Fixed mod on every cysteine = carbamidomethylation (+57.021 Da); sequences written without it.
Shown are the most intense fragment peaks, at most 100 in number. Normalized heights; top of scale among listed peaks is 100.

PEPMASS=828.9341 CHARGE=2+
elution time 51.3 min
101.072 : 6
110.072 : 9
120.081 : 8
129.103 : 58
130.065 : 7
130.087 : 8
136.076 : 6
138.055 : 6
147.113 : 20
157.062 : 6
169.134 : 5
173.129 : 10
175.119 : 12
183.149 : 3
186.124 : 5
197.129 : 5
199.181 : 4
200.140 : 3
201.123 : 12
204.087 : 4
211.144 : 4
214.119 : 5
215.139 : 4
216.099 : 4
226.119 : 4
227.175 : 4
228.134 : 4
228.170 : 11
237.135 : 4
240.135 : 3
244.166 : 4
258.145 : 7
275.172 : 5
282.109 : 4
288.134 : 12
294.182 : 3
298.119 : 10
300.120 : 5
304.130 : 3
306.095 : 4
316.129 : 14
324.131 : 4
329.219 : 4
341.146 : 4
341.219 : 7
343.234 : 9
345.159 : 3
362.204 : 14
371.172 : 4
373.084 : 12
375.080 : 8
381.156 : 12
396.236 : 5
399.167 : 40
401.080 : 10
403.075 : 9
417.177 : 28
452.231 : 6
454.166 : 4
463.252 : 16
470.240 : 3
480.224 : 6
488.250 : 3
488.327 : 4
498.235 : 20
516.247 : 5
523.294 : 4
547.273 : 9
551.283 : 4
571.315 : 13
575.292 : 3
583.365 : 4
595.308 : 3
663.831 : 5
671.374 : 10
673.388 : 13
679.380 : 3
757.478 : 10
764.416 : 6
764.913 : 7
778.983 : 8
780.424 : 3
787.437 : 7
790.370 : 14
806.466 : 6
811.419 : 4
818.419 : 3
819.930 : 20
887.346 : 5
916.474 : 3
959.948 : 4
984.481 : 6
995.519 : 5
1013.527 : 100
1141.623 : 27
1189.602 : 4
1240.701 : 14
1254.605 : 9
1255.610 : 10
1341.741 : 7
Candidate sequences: {"EWTVKPENPLTSQK": "99%"}
Mods: none | Molecular formula: C74H117N19O24 | Theoretical neutral mass: 1655.8519 Da | Precursor error: +1.1 ppm | Intensity explained: 63% | Order not fixed by the main ion series: P9-L10
Peak identities:
147.11,y1+
275.17,y2+
362.20,y3+
463.25,y4+
673.39,y6+
787.44,y7+
916.47,y8+
1013.53,y9+
1141.62,y10+
571.32,y10++
1240.70,y11+
1341.74,y12+
671.37,y12++
764.42,y13++
316.13,b2+
417.18,b3+
516.25,b4+
984.48,b8+
129.10,y1-H2O+
130.09,y1-NH3+
258.15,y2-NH3+
995.52,y9-H2O+
298.12,b2-H2O+
399.17,b3-H2O+
498.24,b4-H2O+
288.13,a2+
488.25,a4+
819.93,parent-H2O++
173.13,internal-TV-CO
183.15,internal-PL-CO
197.13,internal-LT-H2O
201.12,internal-TV
211.14,internal-PL
215.14,internal-LT
216.10,internal-SQ
228.17,internal-VK
329.22,internal-TVK
341.15,internal-PEN
551.28,internal-PENPL
101.07,imm(Q)
764.91,y13++ isotope

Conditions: Source species: Homo sapiens. Experimental condition: material: bladder tissue; method: LC-MS/MS, Q Exactive HF. Protease for the digest: trypsin. Fragmentation: HCD.